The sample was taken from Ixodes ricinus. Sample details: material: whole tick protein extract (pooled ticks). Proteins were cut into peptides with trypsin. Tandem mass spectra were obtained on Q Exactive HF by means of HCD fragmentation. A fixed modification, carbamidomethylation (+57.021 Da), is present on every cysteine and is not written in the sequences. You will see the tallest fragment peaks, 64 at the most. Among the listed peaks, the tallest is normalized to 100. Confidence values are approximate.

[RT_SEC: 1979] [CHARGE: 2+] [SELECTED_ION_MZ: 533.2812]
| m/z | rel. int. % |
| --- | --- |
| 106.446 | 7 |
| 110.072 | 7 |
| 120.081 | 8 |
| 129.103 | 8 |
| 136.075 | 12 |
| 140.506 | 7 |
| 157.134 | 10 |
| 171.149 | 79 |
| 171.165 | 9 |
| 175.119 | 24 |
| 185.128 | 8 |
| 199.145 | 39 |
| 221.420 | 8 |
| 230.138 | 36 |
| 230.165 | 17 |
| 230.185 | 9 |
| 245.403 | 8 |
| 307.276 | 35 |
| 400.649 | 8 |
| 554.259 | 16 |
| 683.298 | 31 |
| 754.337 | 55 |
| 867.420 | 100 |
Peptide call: VVLAESYER (prob. 0.99)
Modified residues: none | Chemical formula: C47H76N12O16 | Precursor mass error: -2.2 ppm | Matched intensity: 69% | Cleavages seen: 5 of 8 | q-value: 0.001 | Order taken from the database: S6-E8
Annotation:
136.075 → imm. Y
157.134 → int. LA-CO
171.149 → a2
175.119 → y1
185.128 → int. LA
199.145 → b2
554.259 → y4
683.298 → y5
754.337 → y6
867.420 → y7